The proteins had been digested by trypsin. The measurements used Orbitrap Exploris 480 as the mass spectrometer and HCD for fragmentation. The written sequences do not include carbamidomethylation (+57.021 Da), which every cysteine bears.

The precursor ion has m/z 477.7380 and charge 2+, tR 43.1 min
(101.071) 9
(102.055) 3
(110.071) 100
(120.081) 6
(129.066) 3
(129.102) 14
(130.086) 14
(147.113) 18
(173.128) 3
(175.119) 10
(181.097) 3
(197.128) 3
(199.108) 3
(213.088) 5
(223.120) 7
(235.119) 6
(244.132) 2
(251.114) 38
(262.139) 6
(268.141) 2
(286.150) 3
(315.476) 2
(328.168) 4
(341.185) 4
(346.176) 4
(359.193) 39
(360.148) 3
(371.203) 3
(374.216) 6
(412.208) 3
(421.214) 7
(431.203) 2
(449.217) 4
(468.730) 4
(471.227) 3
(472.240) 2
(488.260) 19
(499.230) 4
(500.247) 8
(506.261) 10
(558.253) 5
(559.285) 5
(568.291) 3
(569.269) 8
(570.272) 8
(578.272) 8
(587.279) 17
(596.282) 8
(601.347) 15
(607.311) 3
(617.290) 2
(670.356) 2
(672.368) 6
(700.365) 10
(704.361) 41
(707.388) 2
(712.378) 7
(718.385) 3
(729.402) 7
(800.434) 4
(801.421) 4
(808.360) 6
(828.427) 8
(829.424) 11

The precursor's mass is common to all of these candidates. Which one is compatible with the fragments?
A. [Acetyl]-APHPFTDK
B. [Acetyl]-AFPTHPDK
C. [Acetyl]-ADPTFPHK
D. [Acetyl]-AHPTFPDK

D ([Acetyl]-AHPTFPDK).

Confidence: secure
Ion assignments: [(110.071, "Imm-H"), (704.361, "y6"), (359.193, "y3"), (251.114, "b2"), (147.113, "y1"), (130.086, "y1-NH3"), (129.102, "y1-H2O"), (506.261, "y4"), (578.272, "b5-H2O"), (596.282, "b5"), (223.120, "a2"), (421.214, "y7(2+)"), (262.139, "y2"), (120.081, "Imm-F"), (235.119, "internal HP"), (808.360, "b7"), (558.253, "internal PTFPD"), (213.088, "internal PD"), (346.176, "internal PTF"), (449.217, "b4"), (468.730, "precursor-H2O(2+)"), (328.168, "internal PTF-H2O"), (341.185, "y3-H2O"), (199.108, "internal PT"), (181.097, "internal PT-H2O"), (412.208, "y7-H2O(2+)"), (568.291, "a5"), (607.311, "y5"), (431.203, "b4-H2O"), (244.132, "y2-H2O")]
Likely also present: RDVESLQINAQR (3+, m/z 476.92): y1 175.119, b3 371.203, y3 374.216, y4 488.260, b4 500.247, b5 587.279, b6 700.365, y6 729.402